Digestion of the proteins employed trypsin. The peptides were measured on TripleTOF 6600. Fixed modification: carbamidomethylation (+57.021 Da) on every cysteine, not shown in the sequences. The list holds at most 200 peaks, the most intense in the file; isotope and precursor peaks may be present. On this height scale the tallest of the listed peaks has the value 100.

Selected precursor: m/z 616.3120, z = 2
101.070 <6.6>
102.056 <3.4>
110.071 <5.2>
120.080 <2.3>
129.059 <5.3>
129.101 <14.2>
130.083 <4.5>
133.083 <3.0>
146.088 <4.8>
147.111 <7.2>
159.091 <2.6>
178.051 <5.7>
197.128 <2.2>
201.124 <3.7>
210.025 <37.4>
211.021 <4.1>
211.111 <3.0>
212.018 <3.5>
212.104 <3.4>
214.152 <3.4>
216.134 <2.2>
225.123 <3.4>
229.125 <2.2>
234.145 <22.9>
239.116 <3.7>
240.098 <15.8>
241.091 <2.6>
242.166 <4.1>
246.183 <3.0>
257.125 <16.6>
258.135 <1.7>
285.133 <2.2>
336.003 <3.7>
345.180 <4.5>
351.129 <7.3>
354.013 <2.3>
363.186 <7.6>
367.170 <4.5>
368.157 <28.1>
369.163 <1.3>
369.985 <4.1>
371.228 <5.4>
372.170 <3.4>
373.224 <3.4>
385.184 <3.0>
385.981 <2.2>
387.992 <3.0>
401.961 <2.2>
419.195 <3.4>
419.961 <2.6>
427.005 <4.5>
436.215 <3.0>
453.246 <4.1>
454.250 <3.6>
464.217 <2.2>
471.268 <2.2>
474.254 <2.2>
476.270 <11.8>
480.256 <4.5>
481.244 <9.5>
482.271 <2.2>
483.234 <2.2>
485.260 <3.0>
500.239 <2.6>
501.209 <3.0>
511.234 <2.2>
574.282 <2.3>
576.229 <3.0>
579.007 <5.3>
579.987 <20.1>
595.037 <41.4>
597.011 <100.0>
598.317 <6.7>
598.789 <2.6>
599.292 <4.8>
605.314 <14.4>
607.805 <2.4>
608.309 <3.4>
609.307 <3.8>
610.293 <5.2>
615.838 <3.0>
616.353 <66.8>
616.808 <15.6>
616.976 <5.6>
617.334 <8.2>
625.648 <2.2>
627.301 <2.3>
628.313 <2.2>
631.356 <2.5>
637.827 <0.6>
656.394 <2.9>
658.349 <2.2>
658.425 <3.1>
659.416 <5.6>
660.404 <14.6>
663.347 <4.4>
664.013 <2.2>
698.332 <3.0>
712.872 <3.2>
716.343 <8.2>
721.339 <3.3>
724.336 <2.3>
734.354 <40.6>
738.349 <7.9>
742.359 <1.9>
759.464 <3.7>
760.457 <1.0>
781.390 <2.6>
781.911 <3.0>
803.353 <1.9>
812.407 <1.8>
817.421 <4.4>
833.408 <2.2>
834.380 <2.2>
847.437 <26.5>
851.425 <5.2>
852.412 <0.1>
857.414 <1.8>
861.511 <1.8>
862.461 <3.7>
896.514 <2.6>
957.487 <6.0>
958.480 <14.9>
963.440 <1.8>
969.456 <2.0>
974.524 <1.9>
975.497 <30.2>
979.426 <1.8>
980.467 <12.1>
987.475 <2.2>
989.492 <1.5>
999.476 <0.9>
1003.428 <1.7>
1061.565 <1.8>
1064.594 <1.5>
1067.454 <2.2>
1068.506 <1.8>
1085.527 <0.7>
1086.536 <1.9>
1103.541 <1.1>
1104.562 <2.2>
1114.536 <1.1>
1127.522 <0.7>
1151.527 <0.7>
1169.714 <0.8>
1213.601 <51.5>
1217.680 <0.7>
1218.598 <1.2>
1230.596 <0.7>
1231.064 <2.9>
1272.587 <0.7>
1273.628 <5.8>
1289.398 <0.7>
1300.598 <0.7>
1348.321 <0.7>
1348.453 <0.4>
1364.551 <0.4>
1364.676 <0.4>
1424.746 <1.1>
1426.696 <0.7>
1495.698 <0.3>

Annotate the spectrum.
y_1 = 147.111, y_2 = 234.145, y_3 = 363.186, y_4 = 476.270, y_5 = 605.314, y_6 = 734.354, y_7 = 847.437, y_8 = 975.497, y_9 = 1103.541, b_2 = 257.125, b_3 = 385.184, b_5 = 627.301, b_9 = 1085.527, y_1-H2O = 129.101, y_1-NH3 = 130.083, y_2-H2O = 216.134, y_3-H2O = 345.180, y_6-H2O = 716.343, y_8-H2O = 957.487, y_8-NH3 = 958.480, y_9-NH3 = 1086.536, b_2-H2O = 239.116, b_2-NH3 = 240.098, b_3-H2O = 367.170, b_3-NH3 = 368.157, b_4-H2O = 480.256, b_4-NH3 = 481.244, b_5-H2O = 609.307, b_5-NH3 = 610.293, b_6-H2O = 738.349, b_7-H2O = 851.425, b_7-NH3 = 852.412, b_8-H2O = 980.467, a_1 = 101.070, a_2 = 229.125, p-NH3 2+ = 607.805, int. IEEL = 485.260, E immonium = 102.056, b_3-NH3 isotope = 369.163, p-NH3 2+ isotope = 608.309

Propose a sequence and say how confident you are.
QQQIEELESK
Confidence: 0.99
Lower-ranked matches: none found

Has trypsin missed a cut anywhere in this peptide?
There are none.